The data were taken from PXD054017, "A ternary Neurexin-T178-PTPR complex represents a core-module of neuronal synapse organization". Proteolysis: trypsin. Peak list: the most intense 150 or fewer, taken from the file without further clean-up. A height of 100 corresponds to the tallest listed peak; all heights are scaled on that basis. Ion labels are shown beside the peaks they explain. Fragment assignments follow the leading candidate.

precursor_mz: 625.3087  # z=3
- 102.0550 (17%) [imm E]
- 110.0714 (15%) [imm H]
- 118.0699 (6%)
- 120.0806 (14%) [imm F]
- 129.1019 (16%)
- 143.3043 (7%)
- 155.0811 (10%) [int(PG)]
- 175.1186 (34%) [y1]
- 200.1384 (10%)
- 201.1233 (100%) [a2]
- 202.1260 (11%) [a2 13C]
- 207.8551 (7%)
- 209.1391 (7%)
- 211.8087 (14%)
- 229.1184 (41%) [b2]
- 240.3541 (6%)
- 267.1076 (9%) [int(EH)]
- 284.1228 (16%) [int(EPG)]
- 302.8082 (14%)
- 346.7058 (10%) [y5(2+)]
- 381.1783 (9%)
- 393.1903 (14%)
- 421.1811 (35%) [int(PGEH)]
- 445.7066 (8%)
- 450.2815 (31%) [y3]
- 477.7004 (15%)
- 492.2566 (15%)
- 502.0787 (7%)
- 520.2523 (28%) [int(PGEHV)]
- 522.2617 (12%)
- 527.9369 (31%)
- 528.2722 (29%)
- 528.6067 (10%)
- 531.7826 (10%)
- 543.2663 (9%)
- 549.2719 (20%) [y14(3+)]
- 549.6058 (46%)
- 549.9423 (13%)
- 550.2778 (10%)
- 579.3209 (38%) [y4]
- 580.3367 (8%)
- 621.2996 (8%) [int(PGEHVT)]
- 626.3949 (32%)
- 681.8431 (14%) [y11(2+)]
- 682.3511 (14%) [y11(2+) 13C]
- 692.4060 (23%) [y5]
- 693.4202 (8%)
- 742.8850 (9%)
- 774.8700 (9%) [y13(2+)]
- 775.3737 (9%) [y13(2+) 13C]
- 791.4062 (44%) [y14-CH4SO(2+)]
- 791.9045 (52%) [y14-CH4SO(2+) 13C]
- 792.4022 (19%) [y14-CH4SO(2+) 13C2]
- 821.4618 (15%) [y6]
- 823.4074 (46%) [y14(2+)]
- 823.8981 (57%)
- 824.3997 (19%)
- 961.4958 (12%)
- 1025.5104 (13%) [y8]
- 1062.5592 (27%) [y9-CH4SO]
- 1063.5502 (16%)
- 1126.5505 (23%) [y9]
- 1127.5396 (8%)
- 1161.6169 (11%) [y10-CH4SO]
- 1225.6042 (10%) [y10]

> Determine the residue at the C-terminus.
The residue is arginine (R).

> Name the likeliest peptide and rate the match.
#1 VEPGEHVTGM(ox)ELEFKR (confidence 99%)